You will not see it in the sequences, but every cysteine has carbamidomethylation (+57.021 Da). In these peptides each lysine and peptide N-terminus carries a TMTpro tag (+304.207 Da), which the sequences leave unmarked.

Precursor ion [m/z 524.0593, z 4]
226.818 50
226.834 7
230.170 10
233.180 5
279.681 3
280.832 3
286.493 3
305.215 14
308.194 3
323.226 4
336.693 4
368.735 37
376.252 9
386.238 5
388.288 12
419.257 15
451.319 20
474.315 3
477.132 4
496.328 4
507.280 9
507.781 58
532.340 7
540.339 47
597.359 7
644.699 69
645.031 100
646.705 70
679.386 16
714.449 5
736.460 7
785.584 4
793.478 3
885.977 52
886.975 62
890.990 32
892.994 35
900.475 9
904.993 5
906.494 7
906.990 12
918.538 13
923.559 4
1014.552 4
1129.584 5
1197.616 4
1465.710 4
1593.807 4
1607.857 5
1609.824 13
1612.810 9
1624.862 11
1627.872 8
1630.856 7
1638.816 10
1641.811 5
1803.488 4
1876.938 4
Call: NLKDYDKER [very high, 99%]
Molecular formula: C74[13C]21H156N18[15N]6O27 | Calculated monoisotopic mass: 2092.2098 Da | Precursor mass error: -0.8 ppm | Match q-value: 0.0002 | Order taken from the database: Y5-D6, E8-R9
Annotated peaks:
- 305.22: intact tag
- 368.74: y(3)²⁺
- 419.26: b(1)
- 474.32: b(3)-NH3²⁺
- 507.78: y(5)²⁺
- 532.34: b(2)
- 540.34: b(4)²⁺
- 597.36: b(7)³⁺
- 679.39: b(6)²⁺
- 736.46: y(3)
- 1014.55: y(5)
- 1129.58: y(6)

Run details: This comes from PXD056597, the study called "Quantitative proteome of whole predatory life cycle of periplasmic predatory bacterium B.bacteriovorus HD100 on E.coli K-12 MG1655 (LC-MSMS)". Source species: Bdellovibrio bacteriovorus HD100. Sample details: strain: HD100 and K-12 MG1655; material: cell pellet; genotype: wild type; medium: Ca/HEPES buffer. The proteins were cleaved with trypsin. Instrument | Orbitrap Fusion Lumos.